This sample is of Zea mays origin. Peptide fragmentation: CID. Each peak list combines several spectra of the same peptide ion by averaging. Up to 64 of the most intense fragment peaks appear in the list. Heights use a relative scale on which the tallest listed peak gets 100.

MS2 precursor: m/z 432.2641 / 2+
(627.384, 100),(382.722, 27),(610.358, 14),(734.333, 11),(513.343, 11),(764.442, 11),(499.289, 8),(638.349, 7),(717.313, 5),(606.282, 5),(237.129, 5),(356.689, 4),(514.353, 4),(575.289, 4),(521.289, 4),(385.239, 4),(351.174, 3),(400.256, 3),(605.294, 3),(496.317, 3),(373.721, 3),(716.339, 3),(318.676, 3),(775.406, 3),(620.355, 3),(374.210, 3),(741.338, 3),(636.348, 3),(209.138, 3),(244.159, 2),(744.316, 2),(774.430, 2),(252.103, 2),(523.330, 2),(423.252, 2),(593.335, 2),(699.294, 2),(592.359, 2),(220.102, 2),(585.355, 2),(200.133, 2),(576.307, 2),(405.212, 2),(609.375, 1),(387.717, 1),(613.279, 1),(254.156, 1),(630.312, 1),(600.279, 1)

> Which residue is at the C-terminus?
That is lysine (K).

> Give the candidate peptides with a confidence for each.
VHNIRPK (confidence 0.99)

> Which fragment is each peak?
y2 at 244.16 | y3 at 400.26 | y4 at 513.34 | y5 at 627.38 | y6 at 764.44 | y6(2+) at 382.72 | b2 at 237.13 | b3 at 351.17 | b5 at 620.36 | y4-NH3 at 496.32 | y5-NH3 at 610.36 | y6-NH3(2+) at 374.21 | a2 at 209.14 | a5 at 592.36 | precursor-H2O(2+) at 423.25 | internal HN at 252.10 | internal RP at 254.16 | internal HNIR at 521.29 | y4 13C at 514.35

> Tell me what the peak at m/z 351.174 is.
The ion observed at m/z 351.174 is b3. It represents the first 3 residues (VHN), charge 1+.

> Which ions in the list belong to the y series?
y2, y3, y4, y5 and y6.